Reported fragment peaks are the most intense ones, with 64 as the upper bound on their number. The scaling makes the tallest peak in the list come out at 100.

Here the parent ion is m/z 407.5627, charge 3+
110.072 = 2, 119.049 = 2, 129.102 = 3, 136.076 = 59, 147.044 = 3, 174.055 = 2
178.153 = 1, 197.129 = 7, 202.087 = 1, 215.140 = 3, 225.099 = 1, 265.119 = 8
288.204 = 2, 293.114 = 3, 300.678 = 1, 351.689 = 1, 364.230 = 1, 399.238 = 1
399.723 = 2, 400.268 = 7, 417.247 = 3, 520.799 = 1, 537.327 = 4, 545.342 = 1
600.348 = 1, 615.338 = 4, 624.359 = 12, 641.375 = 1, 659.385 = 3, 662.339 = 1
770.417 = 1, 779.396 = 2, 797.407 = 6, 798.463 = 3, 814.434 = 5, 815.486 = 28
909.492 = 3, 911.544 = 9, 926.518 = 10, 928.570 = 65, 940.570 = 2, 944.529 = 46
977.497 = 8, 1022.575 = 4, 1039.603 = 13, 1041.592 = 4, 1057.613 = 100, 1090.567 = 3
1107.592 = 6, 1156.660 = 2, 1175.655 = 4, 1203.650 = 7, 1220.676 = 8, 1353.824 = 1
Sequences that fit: {"YELRNKERI": 0.99}
Molecular formula: C53H89N17O16
Monoisotopic mass: 1219.6673 Da
Mass error: -0.9 ppm
Matched intensity: 64%
Neutral mass: 1219.666 Da
Fragment matches: [(136.076, "immonium Y"), (265.119, "a_2"), (288.204, "y_2"), (293.114, "b_2"), (399.238, "y_3-H2O"), (417.247, "y_3"), (520.799, "y_8-NH3++"), (545.342, "y_4"), (641.375, "y_5-H2O"), (659.385, "y_5"), (798.463, "y_6-NH3"), (815.486, "y_6"), (911.544, "y_7-NH3"), (928.570, "y_7"), (1039.603, "y_8-H2O"), (1057.613, "y_8"), (1220.676, "prec")]

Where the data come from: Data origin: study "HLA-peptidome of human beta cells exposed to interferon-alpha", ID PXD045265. This one is from Homo sapiens. Immunopeptidomics of the human ECN90 beta-cell line, resting or exposed to interferon-alpha, to see how the cytokine changes the HLA class I peptide repertoire. Only interferon-alpha-treated runs are present in this subset, with biological replicates split into odd and even HPLC fractions. Experimental condition: strain: ECN90 beta-cell line; material: pancreatic beta cells; treatment: interferon-alpha; fraction: odd HPLC fractions pool. The peptides under study were measured in the absence of a protease digestion step. The instrument used was Q Exactive HF.